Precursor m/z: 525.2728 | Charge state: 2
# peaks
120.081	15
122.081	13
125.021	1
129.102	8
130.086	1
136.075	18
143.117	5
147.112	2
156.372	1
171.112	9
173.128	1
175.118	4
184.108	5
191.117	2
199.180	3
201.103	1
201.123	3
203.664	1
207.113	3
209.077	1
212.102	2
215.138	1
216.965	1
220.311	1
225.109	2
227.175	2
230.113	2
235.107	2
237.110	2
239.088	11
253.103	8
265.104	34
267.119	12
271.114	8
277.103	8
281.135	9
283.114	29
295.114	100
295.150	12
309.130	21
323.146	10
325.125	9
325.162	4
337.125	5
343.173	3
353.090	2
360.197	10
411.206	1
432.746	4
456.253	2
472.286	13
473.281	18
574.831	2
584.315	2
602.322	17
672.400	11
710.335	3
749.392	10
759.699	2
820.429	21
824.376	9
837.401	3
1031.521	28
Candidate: QTAFEIGQR (prob. 0.99)
Chemical formula: C45H72N14O15; Calculated mass: 1048.5302 Da; Precursor error: +0.8 ppm; Intensity explained: 19%; Backbone bonds with an ion: 6 of 8; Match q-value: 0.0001; Observed mass: 1048.531 Da; Order not fixed by the main ion series: Q1-T2, G7-Q8
Peak assignments: {"y(7)": 820.429, "y(4)": 473.281, "y(5)": 602.322, "imm. F": 120.081, "y(3)": 360.197, "y(6)": 749.392, "y(1)": 175.118, "y(3)-NH3": 343.173, "b(2)": 230.113, "y(5)-H2O": 584.315, "b(2)-H2O": 212.102, "y(4)-NH3": 456.253}

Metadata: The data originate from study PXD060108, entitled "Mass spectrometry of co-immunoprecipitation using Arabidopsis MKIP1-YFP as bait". The sample was taken from Arabidopsis thaliana. The proteins were cleaved with trypsin. MS used: Q Exactive. These are deconvoluted peaks, so an ion of higher charge, the precursor included, can appear at its 1+ m/z.